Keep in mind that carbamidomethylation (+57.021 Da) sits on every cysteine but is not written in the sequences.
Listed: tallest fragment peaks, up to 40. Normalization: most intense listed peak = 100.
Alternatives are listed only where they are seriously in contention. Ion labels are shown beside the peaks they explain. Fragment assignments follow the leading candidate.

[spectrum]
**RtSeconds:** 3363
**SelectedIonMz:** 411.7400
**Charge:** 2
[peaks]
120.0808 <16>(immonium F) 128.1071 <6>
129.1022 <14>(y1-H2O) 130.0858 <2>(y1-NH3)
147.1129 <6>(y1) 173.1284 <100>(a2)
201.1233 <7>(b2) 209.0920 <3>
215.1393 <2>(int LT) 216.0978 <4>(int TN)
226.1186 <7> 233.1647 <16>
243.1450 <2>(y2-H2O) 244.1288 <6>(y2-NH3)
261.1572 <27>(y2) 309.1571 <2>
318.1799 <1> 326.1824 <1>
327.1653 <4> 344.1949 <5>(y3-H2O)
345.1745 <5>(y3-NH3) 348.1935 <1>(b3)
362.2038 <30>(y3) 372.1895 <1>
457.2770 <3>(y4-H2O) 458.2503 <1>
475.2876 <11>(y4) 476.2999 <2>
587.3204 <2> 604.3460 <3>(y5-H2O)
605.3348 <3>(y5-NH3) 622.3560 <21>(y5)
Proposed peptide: SIFLTNK 99%
Modified residues: none
Formula: C38H63N9O11
Theoretical neutral mass: 821.4647 Da
Explained intensity: 85%
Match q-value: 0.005
Species: Homo sapiens
Measured neutral mass: 821.465 Da
Peptide ends: one end was not made by the enzyme
Residues whose order the peaks leave open: S1-I2

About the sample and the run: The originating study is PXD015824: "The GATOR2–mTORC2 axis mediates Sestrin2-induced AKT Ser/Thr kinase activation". The specimen is from Homo sapiens. The peptides come from proteins digested with trypsin. The peptide ions were fragmented by HCD; the mass spectrometer was Orbitrap Fusion.